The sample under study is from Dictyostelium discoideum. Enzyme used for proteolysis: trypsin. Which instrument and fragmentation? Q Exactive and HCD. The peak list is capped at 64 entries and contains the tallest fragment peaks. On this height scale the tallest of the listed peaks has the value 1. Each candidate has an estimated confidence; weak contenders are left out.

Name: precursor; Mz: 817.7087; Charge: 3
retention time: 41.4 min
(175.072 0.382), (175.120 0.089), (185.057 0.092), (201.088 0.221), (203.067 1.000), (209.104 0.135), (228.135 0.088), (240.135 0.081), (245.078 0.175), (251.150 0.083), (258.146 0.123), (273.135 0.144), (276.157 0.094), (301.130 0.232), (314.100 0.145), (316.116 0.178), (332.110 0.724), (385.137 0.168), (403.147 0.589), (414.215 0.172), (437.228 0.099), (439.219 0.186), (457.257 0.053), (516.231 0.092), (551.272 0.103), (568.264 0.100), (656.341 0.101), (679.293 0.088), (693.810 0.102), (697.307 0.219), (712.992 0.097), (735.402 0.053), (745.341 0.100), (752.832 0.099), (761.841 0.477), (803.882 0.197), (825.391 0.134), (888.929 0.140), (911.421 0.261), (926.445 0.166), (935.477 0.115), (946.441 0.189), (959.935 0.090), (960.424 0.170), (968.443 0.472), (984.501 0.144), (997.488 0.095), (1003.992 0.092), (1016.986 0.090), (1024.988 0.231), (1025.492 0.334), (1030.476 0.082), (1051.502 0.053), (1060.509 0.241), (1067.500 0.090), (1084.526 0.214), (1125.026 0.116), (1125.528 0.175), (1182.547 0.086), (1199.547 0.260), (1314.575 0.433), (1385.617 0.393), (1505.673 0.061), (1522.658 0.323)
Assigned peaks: 276.157 is y2 +EK | 439.219 is y3 +Y | 568.264 is y4 +E | 697.307 is y5 +E | 926.445 is y7 +TK | 997.488 is y8 +A | 1084.526 is y9 +S | 1199.547 is y10 +D | 1314.575 is y11 +N(+0.98) | 1385.617 is y12 +A | 1522.658 is y13 +H | 761.841 is y13 2+ | 911.421 is y15 2+ +WL | 968.443 is y16 2+ +N | 1024.988 is y17 2+ +I | 1060.509 is y18 2+ +A | 1125.026 is y19 2+ +E | 1182.547 is y20 2+ +D | 203.067 is b2 +SD | 332.110 is b3 +E | 403.147 is b4 +A | 516.231 is b5 +I | 258.146 is y2-H2O | 679.293 is y5-H2O | 1067.500 is y9-NH3 | 752.832 is y13-H2O 2+ | 959.935 is y16-NH3 2+ | 1051.502 is y18-H2O 2+ | 185.057 is b2-H2O | 314.100 is b3-H2O | 385.137 is b4-H2O | 175.072 is a2 | 201.088 is internal EA | 209.104 is internal HA | 228.135 is internal IN | 245.078 is internal DE | 251.150 is internal LH | 273.135 is internal NW-CO | 301.130 is internal NW | 316.116 is internal DEA | 414.215 is internal INW | 437.228 is internal WLH | 551.272 is internal NWLH | 1025.492 is y17 2+ isotope | 1125.528 is y19 2+ isotope
Assignment: SDEAINWLHAN(+0.98)DSATKEEYEK
P(correct): 0.99
PTMs: deamidation on N11
Matched intensity: 83%
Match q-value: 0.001
Taxon: Dictyostelium discoideum
Neutral mass: 2450.104 Da
Residues whose order the peaks leave open: W7-L8, T15-K16, E20-K21